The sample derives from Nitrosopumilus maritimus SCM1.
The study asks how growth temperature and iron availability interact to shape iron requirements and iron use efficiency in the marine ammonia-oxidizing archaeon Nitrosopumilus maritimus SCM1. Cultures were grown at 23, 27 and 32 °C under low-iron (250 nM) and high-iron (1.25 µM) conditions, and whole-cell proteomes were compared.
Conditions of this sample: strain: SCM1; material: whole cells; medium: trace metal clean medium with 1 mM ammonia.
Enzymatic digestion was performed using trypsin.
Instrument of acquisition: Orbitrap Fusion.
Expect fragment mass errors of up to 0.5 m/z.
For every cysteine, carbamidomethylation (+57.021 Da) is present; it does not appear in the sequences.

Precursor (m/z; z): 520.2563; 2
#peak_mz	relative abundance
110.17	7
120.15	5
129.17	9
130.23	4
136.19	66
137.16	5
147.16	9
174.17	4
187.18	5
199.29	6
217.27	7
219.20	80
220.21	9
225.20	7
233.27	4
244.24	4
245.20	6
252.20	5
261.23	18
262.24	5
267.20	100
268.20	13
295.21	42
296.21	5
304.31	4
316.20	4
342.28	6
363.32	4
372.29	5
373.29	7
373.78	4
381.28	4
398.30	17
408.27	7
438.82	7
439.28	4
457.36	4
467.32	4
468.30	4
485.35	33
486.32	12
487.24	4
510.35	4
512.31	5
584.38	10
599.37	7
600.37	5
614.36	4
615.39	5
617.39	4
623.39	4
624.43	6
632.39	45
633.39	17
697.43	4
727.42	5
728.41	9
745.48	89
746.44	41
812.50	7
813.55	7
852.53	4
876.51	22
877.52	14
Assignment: YMLFSHNK
Estimated confidence: high
Modified residues: none
Matched intensity: 61%
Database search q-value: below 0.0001
Protein match: aspartate-semialdehyde dehydrogenase (Nmar_1586, A9A604)
Protein positions: 330-337
Species: Nitrosopumilus maritimus
Precursor neutral mass: 1038.498 Da
Order not shown by the fragments: none
Peaks accounted for:
110.17	immonium H
120.15	immonium F
129.17	y1-H2O
147.16	y1
244.24	y2-NH3
261.23	y2
267.20	a2
295.21	b2
373.29	y6^2
381.28	y3-NH3
398.30	y3
408.27	b3
467.32	y4-H2O
468.30	y4-NH3
485.35	y4
486.32	y4 isotope
615.39	y5-NH3
624.43	b5-H2O
632.39	y5
633.39	y5 isotope
727.42	y6-H2O
728.41	y6-NH3
745.48	y6
746.44	y6 isotope
876.51	y7
877.52	y7 isotope